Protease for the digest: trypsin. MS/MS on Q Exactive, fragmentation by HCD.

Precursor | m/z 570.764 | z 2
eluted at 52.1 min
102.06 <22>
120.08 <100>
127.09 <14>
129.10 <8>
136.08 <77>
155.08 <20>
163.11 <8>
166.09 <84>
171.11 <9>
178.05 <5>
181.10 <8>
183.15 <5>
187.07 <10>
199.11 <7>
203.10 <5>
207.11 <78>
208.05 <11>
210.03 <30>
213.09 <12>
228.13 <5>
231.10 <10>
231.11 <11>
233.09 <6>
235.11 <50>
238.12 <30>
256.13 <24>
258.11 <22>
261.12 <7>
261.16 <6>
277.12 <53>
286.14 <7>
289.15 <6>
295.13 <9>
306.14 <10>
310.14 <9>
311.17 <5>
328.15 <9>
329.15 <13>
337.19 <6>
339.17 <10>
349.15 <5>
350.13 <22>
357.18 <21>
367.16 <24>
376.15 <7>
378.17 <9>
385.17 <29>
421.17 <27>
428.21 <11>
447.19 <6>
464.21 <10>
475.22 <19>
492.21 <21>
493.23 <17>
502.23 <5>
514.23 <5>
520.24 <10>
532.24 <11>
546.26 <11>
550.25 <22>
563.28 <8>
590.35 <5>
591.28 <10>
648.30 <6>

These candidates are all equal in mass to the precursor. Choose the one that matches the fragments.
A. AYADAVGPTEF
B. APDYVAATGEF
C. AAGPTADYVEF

A = AYADAVGPTEF. Ion matches (b and y): 10 for A, 4 for B and 2 for C.

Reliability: 99%
Peak annotations:
imm(E): 102.06
imm(F): 120.08
internal GP-CO: 127.09
imm(Y): 136.08
internal GP: 155.08
y1: 166.09
internal AV: 171.11
internal PT-H2O: 181.10
internal AD: 187.07
internal PT: 199.11
internal TE-CO: 203.10
a2: 207.11
internal TE-H2O: 213.09
internal AVG: 228.13
internal TE: 231.10
b2: 235.11
internal GPT-H2O: 238.12
internal GPT: 256.13
internal ADA: 258.11
y2-H2O: 277.12
internal DAV: 286.14
y2: 295.13
b3: 306.14
internal PTE-H2O: 310.14
internal PTE: 328.15
internal YAD: 350.13
internal ADAV: 357.18
y3-H2O: 378.17
internal GPTE: 385.17
b4: 421.17
a5: 464.21
y4-H2O: 475.22
b5: 492.21
y4: 493.23
y5-H2O: 532.24
y5: 550.25
a6: 563.28
b6: 591.28
b7: 648.30